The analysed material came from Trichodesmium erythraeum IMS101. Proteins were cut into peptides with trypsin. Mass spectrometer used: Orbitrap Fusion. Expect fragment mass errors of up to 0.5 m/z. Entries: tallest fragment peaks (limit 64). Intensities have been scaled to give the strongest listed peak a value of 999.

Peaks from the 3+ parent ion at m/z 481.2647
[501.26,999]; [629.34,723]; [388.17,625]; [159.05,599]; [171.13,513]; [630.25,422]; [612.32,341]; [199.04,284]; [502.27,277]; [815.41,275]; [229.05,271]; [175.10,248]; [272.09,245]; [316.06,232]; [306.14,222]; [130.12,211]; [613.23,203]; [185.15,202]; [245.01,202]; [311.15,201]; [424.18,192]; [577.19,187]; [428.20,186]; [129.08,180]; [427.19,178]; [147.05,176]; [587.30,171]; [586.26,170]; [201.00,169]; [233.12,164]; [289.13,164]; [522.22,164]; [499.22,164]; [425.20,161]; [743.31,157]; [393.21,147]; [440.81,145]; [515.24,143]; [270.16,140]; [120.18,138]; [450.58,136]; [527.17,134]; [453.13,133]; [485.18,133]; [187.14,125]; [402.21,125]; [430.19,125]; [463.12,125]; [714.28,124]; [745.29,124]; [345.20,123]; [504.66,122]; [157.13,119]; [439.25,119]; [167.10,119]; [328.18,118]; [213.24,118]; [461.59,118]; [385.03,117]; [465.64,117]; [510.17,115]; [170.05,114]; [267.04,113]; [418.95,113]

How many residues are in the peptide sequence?
It contains 12 residues.

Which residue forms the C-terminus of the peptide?
R, that is, arginine.

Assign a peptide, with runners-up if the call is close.
VVLDEAWQIVNR
Probability correct: 0.99

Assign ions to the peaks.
{"159.05": "immonium W", "171.13": "a2", "175.10": "y1", "199.04": "b2", "272.09": "y2-NH3", "289.13": "y2", "388.17": "y3", "427.19": "b4", "501.26": "y4", "502.27": "y4 13C", "577.19": "b10^2", "612.32": "y5-NH3", "629.34": "y5", "815.41": "y6"}

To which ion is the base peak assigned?
m/z 501.26 is assigned as y4, that is, the last 4 residues (IVNR), charge 1+.

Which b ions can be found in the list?
b2, b4 and b10.

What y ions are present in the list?
y1, y2, y3, y4, y5 and y6.

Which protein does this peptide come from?
Carboxyl-terminal-processing protease (Tery_2406, Q112F0), residues 46 to 57.